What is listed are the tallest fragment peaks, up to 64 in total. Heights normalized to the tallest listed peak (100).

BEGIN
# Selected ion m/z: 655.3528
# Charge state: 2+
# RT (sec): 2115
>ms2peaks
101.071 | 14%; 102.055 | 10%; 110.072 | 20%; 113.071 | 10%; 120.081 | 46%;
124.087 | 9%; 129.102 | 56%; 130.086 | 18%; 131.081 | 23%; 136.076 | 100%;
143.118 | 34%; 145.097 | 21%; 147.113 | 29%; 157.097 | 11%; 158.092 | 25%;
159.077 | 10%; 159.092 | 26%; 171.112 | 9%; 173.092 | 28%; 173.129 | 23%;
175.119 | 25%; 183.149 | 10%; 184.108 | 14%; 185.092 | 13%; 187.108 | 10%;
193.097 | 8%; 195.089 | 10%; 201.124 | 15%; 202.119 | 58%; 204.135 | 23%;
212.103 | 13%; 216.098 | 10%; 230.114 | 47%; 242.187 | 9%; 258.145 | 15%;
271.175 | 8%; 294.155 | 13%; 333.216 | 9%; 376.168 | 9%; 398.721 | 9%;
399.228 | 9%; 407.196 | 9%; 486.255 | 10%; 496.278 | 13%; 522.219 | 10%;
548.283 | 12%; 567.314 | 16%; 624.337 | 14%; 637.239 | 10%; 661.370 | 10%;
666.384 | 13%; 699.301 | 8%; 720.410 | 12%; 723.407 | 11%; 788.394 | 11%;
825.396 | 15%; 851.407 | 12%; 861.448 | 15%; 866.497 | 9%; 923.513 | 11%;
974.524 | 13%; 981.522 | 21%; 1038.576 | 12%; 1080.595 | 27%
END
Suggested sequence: [Carbamidomethyl]-TAVDSLVAYSVK
P(correct): 0.80
Alternatives: anything else (confidence 0.20)
Fragment annotation: 136.076 (imm(Y)) | 202.119 (a2) | 129.102 (y1-H2O) | 230.114 (b2) | 147.113 (y1) | 1080.595 (y10) | 131.081 (a1) | 981.522 (y9) | 130.086 (y1-NH3) | 567.314 (y5) | 212.103 (b2-H2O) | 666.384 (y6) | 496.278 (y4) | 159.077 (b1) | 333.216 (y3) | 866.497 (y8)

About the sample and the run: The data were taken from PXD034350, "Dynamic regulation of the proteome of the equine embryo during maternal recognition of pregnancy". The material is from Equus caballus. Digest: trypsin. Mass spectrometer Q Exactive HF, fragmentation HCD.